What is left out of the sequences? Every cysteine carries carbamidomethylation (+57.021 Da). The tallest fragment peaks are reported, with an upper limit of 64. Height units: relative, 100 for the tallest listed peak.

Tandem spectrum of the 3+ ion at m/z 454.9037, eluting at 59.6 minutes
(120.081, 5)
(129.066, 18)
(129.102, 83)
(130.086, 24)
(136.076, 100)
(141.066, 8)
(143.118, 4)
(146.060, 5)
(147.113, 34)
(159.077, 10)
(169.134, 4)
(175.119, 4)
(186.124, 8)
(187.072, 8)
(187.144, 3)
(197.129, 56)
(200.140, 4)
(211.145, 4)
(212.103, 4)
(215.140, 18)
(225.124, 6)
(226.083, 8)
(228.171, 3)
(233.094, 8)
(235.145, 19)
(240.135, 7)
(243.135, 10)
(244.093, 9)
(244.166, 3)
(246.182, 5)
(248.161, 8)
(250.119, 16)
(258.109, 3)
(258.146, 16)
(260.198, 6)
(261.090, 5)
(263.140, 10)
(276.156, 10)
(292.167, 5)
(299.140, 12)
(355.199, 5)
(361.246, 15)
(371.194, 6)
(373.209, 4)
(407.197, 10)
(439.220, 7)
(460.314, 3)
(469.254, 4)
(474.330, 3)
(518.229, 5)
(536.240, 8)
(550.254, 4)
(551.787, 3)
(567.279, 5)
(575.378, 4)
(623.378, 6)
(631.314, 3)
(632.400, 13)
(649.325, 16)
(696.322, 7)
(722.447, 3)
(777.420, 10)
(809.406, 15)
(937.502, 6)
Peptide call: VYYKLEQYEK - near certain
PTMs: none; Chemical formula: C65H95N13O19; Calculated monoisotopic mass: 1361.6867 Da; Share of listed intensity explained: 47%; Cleavages seen: 8 of 9; Taxon: Fusobacterium nucleatum; Residues the ladder does not order: V1-Y2
Peak labels:
mz,ion
147.113,y1
276.156,y2
439.220,y3
567.279,y4
696.322,y5
809.406,y6
937.502,y7
469.254,y7^2
263.140,b2
129.102,y1-H2O
130.086,y1-NH3
258.146,y2-H2O
550.254,y4-NH3
235.145,a2
371.194,LEQ internal
136.076,Y immonium
Looks chimeric with: GEVYVLTK (2+, m/z 454.76): b2 187.072, y2 248.161, y3 361.246, y4 460.314, y5 623.378, y6 722.447

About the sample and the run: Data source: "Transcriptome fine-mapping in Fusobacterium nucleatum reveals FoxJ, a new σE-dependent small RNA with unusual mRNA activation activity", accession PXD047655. Sample species: Fusobacterium nucleatum subsp. nucleatum ATCC 23726. The protein sample was treated with trypsin for digestion. Instrument = Orbitrap Fusion; fragmentation = HCD.